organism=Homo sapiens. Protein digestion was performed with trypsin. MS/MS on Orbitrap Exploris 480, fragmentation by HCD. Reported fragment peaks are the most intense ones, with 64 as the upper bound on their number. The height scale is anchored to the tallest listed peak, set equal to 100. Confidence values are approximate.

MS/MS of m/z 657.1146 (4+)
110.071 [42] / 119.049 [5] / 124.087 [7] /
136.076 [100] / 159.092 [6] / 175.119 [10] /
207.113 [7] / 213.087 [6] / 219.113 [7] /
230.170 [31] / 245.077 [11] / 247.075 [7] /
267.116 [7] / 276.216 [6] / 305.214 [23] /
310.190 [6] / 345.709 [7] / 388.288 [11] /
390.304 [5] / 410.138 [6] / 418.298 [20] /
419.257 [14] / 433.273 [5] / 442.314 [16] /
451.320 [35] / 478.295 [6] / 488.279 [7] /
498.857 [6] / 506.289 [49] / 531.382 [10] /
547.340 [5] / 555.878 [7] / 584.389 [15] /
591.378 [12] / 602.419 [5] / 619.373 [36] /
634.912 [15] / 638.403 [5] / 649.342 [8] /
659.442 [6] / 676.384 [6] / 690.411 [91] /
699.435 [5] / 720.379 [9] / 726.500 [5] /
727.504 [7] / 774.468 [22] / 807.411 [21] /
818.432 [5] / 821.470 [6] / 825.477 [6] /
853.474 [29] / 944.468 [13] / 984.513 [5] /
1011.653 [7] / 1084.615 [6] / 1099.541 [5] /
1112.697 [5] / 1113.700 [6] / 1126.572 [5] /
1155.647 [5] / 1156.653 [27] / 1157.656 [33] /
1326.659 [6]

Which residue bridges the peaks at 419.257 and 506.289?
It works out to 87.032, which fits serine (S) (residue mass 87.032).

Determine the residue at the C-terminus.
K, that is, lysine.

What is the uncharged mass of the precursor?
2624.429 Da, i.e. (m/z − 1.00728) × 4.

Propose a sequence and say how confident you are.
[+304.2071]-NSIAYMDEETGNLK[+304.2071]K[+304.2071] [confident]

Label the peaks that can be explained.
136.076 is Imm-Y; 245.077 is int(DE); 247.075 is int(MD); 305.214 is tag ion; 410.138 is int(YMD); 419.257 is b1+; 442.314 is y2++; 451.320 is y1+; 478.295 is a2+; 488.279 is b2-H2O+; 498.857 is y3++; 506.289 is b2+; 555.878 is y4++; 584.389 is y5++; 591.378 is a3+; 619.373 is b3+; 634.912 is y6++; 690.411 is b4+; 699.435 is y7++; 821.470 is y9++; 825.477 is a5+; 853.474 is b5+; 984.513 is b6+; 1099.541 is b7+

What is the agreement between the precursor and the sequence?
Taking 657.1148 as the calculated m/z, the error equals -0.3 ppm.

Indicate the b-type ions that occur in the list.
b1, b2, b3, b4, b5, b6 and b7.